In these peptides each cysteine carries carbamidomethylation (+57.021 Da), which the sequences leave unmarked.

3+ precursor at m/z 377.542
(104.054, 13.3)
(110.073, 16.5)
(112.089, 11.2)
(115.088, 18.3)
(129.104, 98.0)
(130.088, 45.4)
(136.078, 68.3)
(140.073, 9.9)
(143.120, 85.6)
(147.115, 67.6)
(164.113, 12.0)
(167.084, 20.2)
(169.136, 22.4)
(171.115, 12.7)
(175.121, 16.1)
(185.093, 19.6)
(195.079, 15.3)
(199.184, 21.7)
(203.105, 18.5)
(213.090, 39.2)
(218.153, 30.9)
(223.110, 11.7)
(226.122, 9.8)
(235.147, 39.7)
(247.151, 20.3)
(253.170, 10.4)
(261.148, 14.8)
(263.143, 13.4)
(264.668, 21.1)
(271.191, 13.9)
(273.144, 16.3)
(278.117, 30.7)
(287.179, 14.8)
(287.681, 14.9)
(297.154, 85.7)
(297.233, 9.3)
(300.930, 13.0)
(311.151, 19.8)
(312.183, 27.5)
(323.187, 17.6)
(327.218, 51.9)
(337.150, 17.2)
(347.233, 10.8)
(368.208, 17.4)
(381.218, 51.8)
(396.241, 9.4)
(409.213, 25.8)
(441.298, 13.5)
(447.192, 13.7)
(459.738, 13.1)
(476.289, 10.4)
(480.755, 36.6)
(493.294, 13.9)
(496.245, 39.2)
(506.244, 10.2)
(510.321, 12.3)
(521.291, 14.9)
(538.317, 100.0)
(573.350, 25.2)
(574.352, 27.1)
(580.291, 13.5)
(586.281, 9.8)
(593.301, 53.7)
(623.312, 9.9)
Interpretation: GIRPNPDYAK [99%]
Mods: none
Fragment ions: y(1) +K (147.12); y(2) +A (218.15); y(3) +Y (381.22); y(4) +D (496.25); y(5) +P (593.30); y(5)++ (297.15); y(8)++ +RPN (480.76); b(2) +GI (171.12); b(3) +R (327.22); b(3)++ (164.11); b(5) +PN (538.32); y(1)-H2O (129.10); y(1)-NH3 (130.09); b(5)-NH3 (521.29); b(5)-NH3++ (261.15); a(2) (143.12); a(5) (510.32); internal PD-CO (185.09); internal PD (213.09); internal RPN (368.21); internal PDYA (447.19); imm R-NH3 (112.09); imm Y (136.08)

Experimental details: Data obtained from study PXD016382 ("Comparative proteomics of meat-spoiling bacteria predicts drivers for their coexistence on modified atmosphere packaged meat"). Digestion enzyme: trypsin. Acquisition: HCD on Q Exactive HF-X.